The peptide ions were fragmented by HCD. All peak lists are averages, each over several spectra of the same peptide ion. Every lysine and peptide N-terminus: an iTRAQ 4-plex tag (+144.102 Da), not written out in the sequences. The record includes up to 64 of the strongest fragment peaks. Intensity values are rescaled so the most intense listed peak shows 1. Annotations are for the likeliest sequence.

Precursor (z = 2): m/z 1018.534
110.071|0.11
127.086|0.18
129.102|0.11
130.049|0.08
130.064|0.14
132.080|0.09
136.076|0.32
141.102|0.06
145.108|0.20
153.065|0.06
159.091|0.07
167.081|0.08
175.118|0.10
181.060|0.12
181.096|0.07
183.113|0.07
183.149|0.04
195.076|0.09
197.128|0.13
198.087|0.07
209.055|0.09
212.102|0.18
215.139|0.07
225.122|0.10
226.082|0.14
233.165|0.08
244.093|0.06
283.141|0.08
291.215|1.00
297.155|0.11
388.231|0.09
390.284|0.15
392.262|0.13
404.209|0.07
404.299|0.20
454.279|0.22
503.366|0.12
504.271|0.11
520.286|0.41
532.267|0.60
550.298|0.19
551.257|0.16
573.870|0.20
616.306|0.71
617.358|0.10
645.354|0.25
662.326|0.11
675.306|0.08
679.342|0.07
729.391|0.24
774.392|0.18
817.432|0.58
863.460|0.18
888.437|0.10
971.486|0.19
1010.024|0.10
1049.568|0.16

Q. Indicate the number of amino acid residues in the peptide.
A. The peptide is 16 residues long.

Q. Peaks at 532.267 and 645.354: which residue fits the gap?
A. The distance between the peaks is 113.087, which fits the residue mass of leucine or isoleucine (L/I), 113.084.

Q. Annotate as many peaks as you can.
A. y1 = 175.118; y4 = 550.298; y5 = 679.342; y7 = 863.460; y9 = 1049.568; b2 = 404.209; b3 = 532.267; b4 = 645.354; b5 = 774.392; b6 = 888.437; a3 = 504.271; a4 = 617.358; prec-NH3²⁺ = 1010.024; whole tag = 145.108

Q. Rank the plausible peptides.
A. QMQLENVSVALEFLDR, 99%

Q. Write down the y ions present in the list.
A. y1, y4, y5, y7 and y9.